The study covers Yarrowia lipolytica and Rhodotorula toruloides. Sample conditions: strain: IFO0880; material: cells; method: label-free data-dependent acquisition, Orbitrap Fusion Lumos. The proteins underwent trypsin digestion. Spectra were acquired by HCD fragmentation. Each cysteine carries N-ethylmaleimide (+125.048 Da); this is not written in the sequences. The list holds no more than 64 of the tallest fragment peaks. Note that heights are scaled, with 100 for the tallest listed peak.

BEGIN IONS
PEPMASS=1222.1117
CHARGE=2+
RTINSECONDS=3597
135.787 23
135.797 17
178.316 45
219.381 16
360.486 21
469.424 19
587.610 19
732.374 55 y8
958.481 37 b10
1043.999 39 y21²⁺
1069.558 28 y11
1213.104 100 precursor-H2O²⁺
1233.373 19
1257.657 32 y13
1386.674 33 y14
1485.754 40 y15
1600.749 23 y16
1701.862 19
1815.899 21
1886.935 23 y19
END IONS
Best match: VGTVSLANTDVESTSHLGAGGAFPR
Probability: 0.90
Alternatives: -
Mods: none | Formula: C104H167N31O37 | Explained intensity: 65% | Bond coverage: 8 of 24 | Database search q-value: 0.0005 | Protein's organism: Rhodotorula toruloides | Precursor neutral mass: 2442.209 Da